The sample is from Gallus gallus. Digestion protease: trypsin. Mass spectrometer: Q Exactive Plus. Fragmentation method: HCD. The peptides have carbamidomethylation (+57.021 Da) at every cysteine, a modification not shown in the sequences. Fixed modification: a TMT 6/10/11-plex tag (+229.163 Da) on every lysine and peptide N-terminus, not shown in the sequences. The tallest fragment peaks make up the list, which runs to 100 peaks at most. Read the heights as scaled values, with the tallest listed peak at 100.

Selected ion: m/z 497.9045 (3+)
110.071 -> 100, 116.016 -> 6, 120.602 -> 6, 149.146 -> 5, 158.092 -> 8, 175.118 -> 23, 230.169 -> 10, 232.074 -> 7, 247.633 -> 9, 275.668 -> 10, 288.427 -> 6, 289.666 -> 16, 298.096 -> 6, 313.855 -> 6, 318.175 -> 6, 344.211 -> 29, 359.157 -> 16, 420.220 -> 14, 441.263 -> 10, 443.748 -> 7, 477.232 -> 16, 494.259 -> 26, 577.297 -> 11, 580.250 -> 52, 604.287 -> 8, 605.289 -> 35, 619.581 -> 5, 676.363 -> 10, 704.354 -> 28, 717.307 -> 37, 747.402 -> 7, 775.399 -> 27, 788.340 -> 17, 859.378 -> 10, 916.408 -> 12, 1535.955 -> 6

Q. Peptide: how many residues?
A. 11 residues.

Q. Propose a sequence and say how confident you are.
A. SCQVAHCASSR (confidence 99%)

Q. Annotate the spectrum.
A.
110.071  immonium H
580.250  y5
717.307  y6
605.289  b3
704.354  b4
775.399  b5
175.118  y1
788.340  y7
477.232  b2
359.157  y6^2
420.220  y4
577.297  a3
676.363  a4
230.169  tag ion
158.092  y1-17
232.074  CA internal
747.402  a5
298.096  HC internal

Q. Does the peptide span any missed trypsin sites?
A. Missed sites: 0.